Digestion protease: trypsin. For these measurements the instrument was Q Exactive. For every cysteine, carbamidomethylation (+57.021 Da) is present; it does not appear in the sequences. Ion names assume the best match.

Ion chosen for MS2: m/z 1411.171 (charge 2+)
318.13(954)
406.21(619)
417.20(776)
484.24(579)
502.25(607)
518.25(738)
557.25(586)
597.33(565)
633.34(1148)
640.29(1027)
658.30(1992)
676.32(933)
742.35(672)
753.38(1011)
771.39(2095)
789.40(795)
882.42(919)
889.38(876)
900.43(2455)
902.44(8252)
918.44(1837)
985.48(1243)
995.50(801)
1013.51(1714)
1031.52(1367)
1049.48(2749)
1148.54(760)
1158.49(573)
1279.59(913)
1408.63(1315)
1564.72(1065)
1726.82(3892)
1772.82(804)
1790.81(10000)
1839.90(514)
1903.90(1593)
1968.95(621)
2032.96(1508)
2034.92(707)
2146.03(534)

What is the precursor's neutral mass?
Neutral mass = 2 × (m/z − 1.00728) = 2820.327 Da.

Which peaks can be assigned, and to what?
1790.81 (y16); 902.44 (y8); 1726.82 (y16-CH4SO); 1049.48 (y9); 900.43 (b9-H2O); 771.39 (b8-H2O); 658.30 (b7-H2O); 918.44 (b9); 1013.51 (b10-H2O); 1903.90 (y17); 2032.96 (y18); 1031.52 (b10); 1408.63 (y12); 985.48 (y9-CH4SO); 633.34 (y5); 1564.72 (y14); 318.13 (b3); 676.32 (b7); 1279.59 (y11); 789.40 (b8); 417.20 (b4); 1148.54 (y10); 518.25 (b5); 1968.95 (y18-CH4SO); 406.21 (y3); 557.25 (b6-H2O); 2146.03 (y19); 1839.90 (y17-CH4SO)

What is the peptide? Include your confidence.
TTDVTGTIELPEGVEMVM(ox)PGDNIQMK (0.98)